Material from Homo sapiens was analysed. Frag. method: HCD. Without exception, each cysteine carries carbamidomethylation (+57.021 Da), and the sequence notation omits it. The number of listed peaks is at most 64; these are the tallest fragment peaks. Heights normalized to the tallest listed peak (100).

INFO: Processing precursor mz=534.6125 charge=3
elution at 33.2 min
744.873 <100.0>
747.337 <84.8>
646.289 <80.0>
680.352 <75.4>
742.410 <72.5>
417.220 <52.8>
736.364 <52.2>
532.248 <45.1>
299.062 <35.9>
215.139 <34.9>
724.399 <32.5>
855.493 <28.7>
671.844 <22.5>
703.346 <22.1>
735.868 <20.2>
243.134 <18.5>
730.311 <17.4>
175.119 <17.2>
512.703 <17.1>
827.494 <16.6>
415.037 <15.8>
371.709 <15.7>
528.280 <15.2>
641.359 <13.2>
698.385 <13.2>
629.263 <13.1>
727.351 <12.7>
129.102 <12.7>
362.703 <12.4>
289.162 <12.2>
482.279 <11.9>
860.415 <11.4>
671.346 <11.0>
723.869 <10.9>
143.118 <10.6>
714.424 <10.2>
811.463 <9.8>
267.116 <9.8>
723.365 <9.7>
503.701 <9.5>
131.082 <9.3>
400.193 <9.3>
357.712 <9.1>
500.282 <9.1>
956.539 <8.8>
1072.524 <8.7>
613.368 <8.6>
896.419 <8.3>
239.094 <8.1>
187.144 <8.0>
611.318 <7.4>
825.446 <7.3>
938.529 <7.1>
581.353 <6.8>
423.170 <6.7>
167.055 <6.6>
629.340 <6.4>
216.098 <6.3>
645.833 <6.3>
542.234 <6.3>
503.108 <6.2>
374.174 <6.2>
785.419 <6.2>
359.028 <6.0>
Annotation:
y1 175.119
y2 289.162
y3 417.220
y4 532.248
y5 646.289
y6 747.337
y6 2+ 374.174
y7 860.415
b3 400.193
b4 528.280
b6 742.410
b6 2+ 371.709
b7 855.493
b8 956.539
y5-NH3 629.263
y6-NH3 730.311
b6-H2O 724.399
b6-H2O 2+ 362.703
b8-H2O 938.529
a6 714.424
int IT-CO 187.144
int IT 215.139
int TN 216.098
Top candidate: [+43.0058]-NKNKITITNDQNR, fairly high, 85%
Monoisotopic mass: 1600.8281 Da
Matched intensity: 48%
Bond coverage: 9 of 12
Taxon: Homo sapiens
Measured neutral mass: 1600.816 Da
Residues the ladder does not order: N1-N3, I5-T6